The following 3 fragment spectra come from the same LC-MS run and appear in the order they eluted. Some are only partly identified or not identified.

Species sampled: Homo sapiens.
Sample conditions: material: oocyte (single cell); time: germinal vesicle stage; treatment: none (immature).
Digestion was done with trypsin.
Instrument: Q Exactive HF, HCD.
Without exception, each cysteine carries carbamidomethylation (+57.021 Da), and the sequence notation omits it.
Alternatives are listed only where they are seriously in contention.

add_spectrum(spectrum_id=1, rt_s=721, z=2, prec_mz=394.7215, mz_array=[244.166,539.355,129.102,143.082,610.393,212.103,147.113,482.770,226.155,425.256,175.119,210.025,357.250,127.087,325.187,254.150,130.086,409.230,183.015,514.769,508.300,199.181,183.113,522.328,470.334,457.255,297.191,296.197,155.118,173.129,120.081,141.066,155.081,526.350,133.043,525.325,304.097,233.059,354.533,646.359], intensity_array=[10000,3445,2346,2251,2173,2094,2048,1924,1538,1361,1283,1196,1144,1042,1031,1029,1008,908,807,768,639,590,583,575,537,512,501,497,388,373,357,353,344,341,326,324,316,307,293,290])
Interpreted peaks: no ion series assigned
Leading candidate: none found

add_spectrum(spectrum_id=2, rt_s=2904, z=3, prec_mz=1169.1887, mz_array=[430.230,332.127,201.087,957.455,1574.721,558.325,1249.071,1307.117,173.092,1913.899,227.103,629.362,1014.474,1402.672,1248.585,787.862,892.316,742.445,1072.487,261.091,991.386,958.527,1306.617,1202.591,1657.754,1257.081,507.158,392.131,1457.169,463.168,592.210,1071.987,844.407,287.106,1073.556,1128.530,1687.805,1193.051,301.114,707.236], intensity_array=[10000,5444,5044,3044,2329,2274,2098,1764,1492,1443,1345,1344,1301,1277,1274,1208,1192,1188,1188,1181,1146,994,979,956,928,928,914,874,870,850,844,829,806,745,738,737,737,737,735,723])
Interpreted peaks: no ion series assigned
Leading candidate: unassigned

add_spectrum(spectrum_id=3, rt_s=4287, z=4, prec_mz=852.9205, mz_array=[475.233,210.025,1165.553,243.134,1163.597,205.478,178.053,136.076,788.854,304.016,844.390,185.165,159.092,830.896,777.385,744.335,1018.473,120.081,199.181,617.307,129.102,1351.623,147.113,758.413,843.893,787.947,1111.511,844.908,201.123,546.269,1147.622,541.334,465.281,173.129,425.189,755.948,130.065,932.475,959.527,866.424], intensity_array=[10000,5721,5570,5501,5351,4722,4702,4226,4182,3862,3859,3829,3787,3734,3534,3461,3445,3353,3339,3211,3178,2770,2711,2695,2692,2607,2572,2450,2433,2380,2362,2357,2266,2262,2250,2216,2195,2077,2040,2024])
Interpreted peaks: no ion series assigned
Leading candidate: unidentified